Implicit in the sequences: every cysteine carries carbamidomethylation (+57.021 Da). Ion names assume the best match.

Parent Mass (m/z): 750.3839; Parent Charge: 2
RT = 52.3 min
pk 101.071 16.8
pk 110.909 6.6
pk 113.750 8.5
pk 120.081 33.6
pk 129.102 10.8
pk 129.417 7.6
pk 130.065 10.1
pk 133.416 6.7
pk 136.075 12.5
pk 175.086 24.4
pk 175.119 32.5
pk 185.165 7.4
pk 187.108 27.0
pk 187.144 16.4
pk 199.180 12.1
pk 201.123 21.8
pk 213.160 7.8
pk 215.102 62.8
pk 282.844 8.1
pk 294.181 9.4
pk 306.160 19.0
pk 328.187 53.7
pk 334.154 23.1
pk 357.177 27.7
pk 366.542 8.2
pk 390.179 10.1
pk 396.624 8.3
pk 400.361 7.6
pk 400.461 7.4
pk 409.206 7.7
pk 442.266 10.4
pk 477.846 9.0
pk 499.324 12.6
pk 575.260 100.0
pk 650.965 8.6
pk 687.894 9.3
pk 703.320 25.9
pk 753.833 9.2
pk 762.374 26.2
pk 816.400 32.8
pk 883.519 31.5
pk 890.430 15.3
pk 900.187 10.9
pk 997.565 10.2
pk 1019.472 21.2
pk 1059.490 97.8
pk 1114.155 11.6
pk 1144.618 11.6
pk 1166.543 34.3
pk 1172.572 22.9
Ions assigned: 175.12: y1 +R | 575.26: y5 | 703.32: y6 +Q | 816.40: y7 +L | 1059.49: y9 +NE | 1172.57: y10 +I | 215.10: b2 +DV | 328.19: b3 +L | 187.11: a2 | 185.17: internal-VL-CO | 213.16: internal-VL | 357.18: internal-INE | 101.07: Imm-Q
Ranked matches:
- DVLINELQPGMDR, probable, 90%
PTMs: none; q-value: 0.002; Protein: Signal recognition particle receptor FtsY (ftsY, P9WGD9); Organism: Mycobacterium tuberculosis; Residues whose order the peaks leave open: D1-V2, N5-E6, P9-D12
Apparently also in the isolation window: FWFEQGSLSNER, charge 2, m/z 750.35; its peaks: 334.15: b2 | 762.37: y7 | 890.43: y8 | 1019.47: y9 | 1166.54: y10

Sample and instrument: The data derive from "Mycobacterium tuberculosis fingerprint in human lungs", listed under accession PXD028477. Species in the dataset: Homo sapiens and Mycobacterium tuberculosis H37Rv. Experimental condition: material: exhaled breath condensate; extract: total protein, trypsin digest. The digesting enzyme was trypsin. Instrument used: Q Exactive HF-X.